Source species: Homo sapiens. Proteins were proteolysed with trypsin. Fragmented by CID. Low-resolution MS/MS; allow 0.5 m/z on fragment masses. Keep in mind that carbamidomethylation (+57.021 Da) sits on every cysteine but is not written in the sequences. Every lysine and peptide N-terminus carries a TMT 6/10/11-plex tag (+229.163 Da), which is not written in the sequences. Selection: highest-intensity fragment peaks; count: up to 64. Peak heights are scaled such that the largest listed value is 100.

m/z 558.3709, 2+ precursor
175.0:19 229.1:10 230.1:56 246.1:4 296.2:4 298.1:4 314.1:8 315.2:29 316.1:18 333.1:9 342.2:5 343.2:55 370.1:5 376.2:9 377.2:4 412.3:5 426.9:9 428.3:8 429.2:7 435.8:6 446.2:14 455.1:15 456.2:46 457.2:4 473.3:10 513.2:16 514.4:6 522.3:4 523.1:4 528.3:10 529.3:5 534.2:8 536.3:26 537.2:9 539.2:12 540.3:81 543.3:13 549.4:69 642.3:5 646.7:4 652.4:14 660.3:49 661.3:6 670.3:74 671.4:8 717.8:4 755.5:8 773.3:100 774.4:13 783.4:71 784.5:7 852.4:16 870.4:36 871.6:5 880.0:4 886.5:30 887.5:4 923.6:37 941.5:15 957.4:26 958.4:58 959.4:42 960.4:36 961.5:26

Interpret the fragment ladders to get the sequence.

The 2+ precursor ion, m/z 558.3709, has neutral mass 1114.727 Da.

y ladder as read from the C-terminus, with water plus a proton (19.018) as the base:
y1 175.0: +156.0 = R
y2 246.1: +71.1 = A
y3 333.1: +87.0 = S
y4 446.2: +113.1 = L/I
y6 660.3: +214.1 = perhaps D + V, or L/I + T (order unknown)
y7 773.3: +113.0 = L/I
Last y ion to whole peptide (MH+): 342.4 = L/I with the terminal +229.16

The b-ion series, read from the N-terminus, with a start of 1.007 (one proton):
b1 343.2: +342.2 = L/I with the terminal +229.16
b2 456.2: +113.0 = L/I
b4 670.3: +214.1 = perhaps D + V, or L/I + T (order unknown)
b5 783.4: +113.1 = L/I
b6 870.4: +87.0 = S
b7 941.5: +71.1 = A
Remainder from the last b ion to MH+ minus water: 156.2 = R

The steps fix LL(214.1 Da)LSAR, where a mass stands for residues that they leave open. L is written for L/I.

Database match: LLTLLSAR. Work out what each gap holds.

214.1 Da is TL, whose residues add up to 214.132.
The whole peptide comes to 1114.728 Da, against 1114.727 measured.

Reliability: high, 99%
Peak annotations:
| m/z | ion |
|---|---|
| 175.0 | y1 |
| 246.1 | y2 |
| 315.2 | a1 |
| 333.1 | y3 |
| 343.2 | b1 |
| 446.2 | y4 |
| 456.2 | b2 |
| 457.2 | b2 M+1 |
| 539.2 | b3-H2O |
| 549.4 | p-H2O²⁺ |
| 652.4 | b4-H2O |
| 660.3 | y6 |
| 661.3 | y6 M+1 |
| 670.3 | b4 |
| 671.4 | b4 M+1 |
| 773.3 | y7 |
| 774.4 | y7 M+1 |
| 783.4 | b5 |
| 784.5 | b5 M+1 |
| 852.4 | b6-H2O |
| 870.4 | b6 |
| 871.6 | b6 M+1 |
| 941.5 | b7 |